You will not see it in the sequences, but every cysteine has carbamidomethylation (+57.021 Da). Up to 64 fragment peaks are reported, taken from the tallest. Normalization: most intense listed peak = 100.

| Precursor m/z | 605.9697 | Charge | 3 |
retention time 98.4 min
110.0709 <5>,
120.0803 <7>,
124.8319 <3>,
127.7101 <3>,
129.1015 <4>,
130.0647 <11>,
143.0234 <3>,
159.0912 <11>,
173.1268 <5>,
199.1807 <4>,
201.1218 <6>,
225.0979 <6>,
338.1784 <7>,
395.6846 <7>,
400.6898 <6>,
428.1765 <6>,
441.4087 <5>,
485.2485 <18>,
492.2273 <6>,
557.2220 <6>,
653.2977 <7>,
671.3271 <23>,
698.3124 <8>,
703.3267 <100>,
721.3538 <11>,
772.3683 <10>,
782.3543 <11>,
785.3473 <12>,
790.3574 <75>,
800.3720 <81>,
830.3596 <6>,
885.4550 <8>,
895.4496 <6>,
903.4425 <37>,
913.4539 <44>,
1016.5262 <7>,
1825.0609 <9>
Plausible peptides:
1. HSLFWELLSPNSEEK | moderate, 75%
2. HSLFWEILSPNSEEK | very low, 25%
The I/L forms fit the peaks equally well.
Neutral mass: 1814.887 Da
Labelled peaks, assuming the first:
- 492.2273: y4
- 703.3267: y6
- 790.3574: y7
- 395.6846: y7 2+
- 903.4425: y8
- 1016.5262: y9
- 225.0979: b2
- 338.1784: b3
- 485.2485: b4
- 671.3271: b5
- 800.3720: b6
- 400.6898: b6 2+
- 913.4539: b7
- 129.1015: y1-H2O
- 782.3543: b6-H2O
- 895.4496: b7-H2O
- 885.4550: a7
- 173.1268: internal-SL-CO
- 201.1218: internal-SL
- 428.1765: internal-PNSE
- 557.2220: internal-PNSEE
- 110.0709: immonium H
- 120.0803: immonium F
- 159.0912: immonium W

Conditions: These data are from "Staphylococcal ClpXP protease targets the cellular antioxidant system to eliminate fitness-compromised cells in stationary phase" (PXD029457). The sample material stems from Staphylococcus aureus. Peptides were produced with trypsin as the protease. The instrument was Orbitrap Fusion Lumos.